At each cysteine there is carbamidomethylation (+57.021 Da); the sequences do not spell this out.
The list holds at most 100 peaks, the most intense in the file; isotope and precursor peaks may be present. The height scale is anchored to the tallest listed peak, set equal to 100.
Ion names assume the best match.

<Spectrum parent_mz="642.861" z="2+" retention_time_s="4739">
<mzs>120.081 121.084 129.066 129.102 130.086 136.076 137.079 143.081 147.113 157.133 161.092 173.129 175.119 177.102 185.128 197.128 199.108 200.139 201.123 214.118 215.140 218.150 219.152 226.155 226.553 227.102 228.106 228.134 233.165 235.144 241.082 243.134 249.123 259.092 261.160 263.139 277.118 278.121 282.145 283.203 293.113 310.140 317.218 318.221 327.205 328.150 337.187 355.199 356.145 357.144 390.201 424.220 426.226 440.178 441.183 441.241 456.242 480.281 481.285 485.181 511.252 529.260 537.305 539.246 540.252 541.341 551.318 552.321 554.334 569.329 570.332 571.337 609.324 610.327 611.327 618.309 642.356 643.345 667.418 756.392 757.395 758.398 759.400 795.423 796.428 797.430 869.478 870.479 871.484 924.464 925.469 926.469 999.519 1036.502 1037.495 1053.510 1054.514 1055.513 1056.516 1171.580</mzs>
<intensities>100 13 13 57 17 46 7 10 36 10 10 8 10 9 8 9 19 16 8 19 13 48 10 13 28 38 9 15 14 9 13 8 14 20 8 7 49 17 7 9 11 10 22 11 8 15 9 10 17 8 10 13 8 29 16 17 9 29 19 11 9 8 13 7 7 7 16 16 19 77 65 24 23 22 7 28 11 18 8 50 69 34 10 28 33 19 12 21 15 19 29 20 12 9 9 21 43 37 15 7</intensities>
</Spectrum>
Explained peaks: y2 +AA at 161.092; y7 at 618.309; b2 +AA at 143.081; b3 +A at 214.118; b4 +L at 327.205; b5 +N at 441.241; b6 +I at 554.334; b7 +I at 667.418; b5-NH3 at 424.220; b6-NH3 at 537.305
Candidate peptides:
* AAALNIIPTTTGAA [0.80]
Precursor neutral mass: 1283.707 Da

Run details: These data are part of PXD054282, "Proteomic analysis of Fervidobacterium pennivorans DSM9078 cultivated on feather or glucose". The sample material stems from Fervidobacterium pennivorans DSM 9078. Conditions of this sample: strain: DSM 9078; genome: CP003260. Enzyme: trypsin. The data come from Orbitrap Exploris 480.